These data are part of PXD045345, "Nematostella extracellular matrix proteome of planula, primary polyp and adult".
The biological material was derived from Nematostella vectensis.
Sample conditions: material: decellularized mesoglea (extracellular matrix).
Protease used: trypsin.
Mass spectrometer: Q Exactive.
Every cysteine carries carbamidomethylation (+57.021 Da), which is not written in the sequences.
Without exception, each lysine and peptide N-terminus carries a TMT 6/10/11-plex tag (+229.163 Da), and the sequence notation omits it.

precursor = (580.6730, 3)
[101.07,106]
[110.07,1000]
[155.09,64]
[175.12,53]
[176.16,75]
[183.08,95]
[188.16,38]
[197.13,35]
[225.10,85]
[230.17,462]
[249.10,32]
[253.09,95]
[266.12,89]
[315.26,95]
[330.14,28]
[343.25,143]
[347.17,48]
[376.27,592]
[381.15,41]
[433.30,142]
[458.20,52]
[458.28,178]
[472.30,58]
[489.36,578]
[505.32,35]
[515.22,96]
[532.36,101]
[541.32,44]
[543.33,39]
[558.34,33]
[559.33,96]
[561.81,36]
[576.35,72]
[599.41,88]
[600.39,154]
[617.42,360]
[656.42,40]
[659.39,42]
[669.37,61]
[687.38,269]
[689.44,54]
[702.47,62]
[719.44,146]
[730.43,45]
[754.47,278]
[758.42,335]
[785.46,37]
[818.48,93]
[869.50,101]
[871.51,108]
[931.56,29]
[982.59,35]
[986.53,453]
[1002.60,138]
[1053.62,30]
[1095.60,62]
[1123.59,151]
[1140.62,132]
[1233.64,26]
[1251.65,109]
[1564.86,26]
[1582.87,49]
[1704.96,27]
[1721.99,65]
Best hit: IDTQALDHQIK (prob. 99%)
Mods: only the fixed ones
Calculated mass: 1738.9983 Da
Precursor error: -0.7 ppm
Intensity explained: 76%
Protein match: Pericentriolar material 1 protein C-terminal domain-containing protein (NEMVEDRAFT_v1g228836, A7RVK9)
Location: 185-195
Marked peaks:
101.07 → immonium Q
110.07 → immonium H
225.10 → DH-CO internal
230.17 → tag ion
253.09 → DH internal
266.12 → HQ internal
315.26 → a1
343.25 → b1
376.27 → y1
381.15 → DHQ internal
458.28 → b2
489.36 → y2
541.32 → b3-H2O
559.33 → b3
599.41 → y3-H2O
600.39 → y3-NH3
617.42 → y3
659.39 → a4
669.37 → b4-H2O
687.38 → b4
730.43 → a5
754.47 → y4
758.42 → b5
869.50 → y5
871.51 → b6
982.59 → y6
986.53 → b7
1053.62 → y7
1095.60 → a8
1123.59 → b8
1233.64 → b9-H2O
1251.65 → b9